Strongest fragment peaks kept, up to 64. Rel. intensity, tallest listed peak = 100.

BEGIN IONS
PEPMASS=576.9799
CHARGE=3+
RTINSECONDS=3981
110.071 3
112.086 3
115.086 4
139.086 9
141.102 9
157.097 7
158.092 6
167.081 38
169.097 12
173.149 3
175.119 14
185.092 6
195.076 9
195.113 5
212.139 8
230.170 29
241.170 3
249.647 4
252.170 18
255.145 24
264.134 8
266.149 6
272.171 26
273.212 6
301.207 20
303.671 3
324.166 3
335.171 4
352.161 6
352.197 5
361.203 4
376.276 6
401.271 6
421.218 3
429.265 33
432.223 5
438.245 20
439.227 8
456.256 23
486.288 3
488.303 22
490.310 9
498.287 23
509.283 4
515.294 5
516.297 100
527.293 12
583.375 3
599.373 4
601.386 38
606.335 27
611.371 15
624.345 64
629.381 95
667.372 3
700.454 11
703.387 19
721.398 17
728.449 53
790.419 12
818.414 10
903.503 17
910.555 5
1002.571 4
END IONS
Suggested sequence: [+229.1629]-AQSLVIS[+79.9663]PPAPSPR
Reliability: 0.99
PTMs: a TMT 6/10/11-plex tag on the N-terminus and phosphorylation on S7; Molecular formula: C71[13C]4H127N19[15N]O24P; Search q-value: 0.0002; From protein: Proliferation marker protein Ki-67 (MKI67, P46013); Protein positions: 573-586; Protein's organism: Homo sapiens; Neutral mass: 1727.918 Da; Residues the ladder does not order: I6-S7, P11-S12
Fragment assignments: 112.086 = imm. R-NH3, 141.102 = int. PA-CO, 157.097 = int. PS-CO, 158.092 = y1-NH3+, 167.081 = int. PS-H2O, 169.097 = int. PA, 175.119 = y1+, 185.092 = int. PS, 195.113 = int. PP, 230.170 = cleaved tag, 255.145 = y2-NH3+, 266.149 = int. PPA, 272.171 = y2+, 273.212 = a1+, 301.207 = b1+, 303.671 = y6-H2O++, 352.197 = y7-H2O++, 361.203 = y7++, 401.271 = a2+, 429.265 = b2+, 438.245 = y4-H2O+, 439.227 = y4-NH3+, 456.256 = y4+, 488.303 = a3+, 498.287 = b3-H2O+, 509.283 = y5-H2O+, 516.297 = b3+, 527.293 = y5+, 601.386 = a4+, 606.335 = y6-H2O+, 611.371 = b4-H2O+, 624.345 = y6+, 629.381 = b4+, 700.454 = a5+, 703.387 = y7-H2O+, 721.398 = y7+, 728.449 = b5+, 790.419 = y8-H3PO4+, 903.503 = y9-H3PO4+, 910.555 = b7-H3PO4+, 1002.571 = y10-H3PO4+

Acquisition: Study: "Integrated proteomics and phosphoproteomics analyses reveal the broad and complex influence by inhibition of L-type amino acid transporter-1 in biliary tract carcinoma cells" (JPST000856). This one is from Homo sapiens. Experimental condition: strain: HuCCT1; material: biliary tract cancer cells; extract: IMAC phosphopeptide enrichment. Digestion was done with trypsin. Data acquired on Q Exactive.